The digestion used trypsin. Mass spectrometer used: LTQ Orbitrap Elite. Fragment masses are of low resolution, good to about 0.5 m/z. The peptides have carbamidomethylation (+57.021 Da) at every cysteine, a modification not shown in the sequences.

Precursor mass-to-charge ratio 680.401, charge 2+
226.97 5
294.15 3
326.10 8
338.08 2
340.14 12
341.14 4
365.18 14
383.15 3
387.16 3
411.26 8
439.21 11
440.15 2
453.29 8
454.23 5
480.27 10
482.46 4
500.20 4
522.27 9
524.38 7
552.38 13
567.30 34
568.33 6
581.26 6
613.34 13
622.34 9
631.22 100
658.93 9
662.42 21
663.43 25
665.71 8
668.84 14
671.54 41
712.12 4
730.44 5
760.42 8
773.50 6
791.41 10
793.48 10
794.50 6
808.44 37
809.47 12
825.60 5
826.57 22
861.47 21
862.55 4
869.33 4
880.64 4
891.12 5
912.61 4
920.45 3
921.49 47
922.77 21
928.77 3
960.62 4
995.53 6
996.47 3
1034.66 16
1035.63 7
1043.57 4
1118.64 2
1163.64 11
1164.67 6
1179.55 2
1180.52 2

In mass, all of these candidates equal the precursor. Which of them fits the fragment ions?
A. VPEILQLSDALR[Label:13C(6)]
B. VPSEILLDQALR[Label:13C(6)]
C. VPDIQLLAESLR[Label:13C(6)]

VPEILQLSDALR[Label:13C(6)], candidate A. Matched fragment ions of the b and y series: 17 for A, 6 for B and 6 for C.

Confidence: very high, 99%
Fragment matches:
m/z 631.22: y11²⁺
m/z 921.49: y8
m/z 671.54: parent-H2O²⁺
m/z 808.44: y7
m/z 567.30: y5
m/z 663.43: b6-NH3 or y6-NH3
m/z 662.42: y6-H2O or b6-H2O
m/z 1034.66: y9
m/z 365.18: y3
m/z 552.38: b5
m/z 809.47: y7 13C
m/z 439.21: b4
m/z 1163.64: y10
m/z 791.41: y7-NH3
m/z 793.48: b7
m/z 480.27: y4
m/z 411.26: a4
m/z 326.10: b3
m/z 524.38: a5
m/z 1035.63: y9 13C
m/z 995.53: b9
m/z 794.50: b7 13C
m/z 1164.67: y10 13C
m/z 568.33: y5 13C
m/z 880.64: b8
m/z 294.15: y2
m/z 996.47: b9 13C
m/z 1179.55: b11
m/z 440.15: b4 13C
m/z 1180.52: b11 13C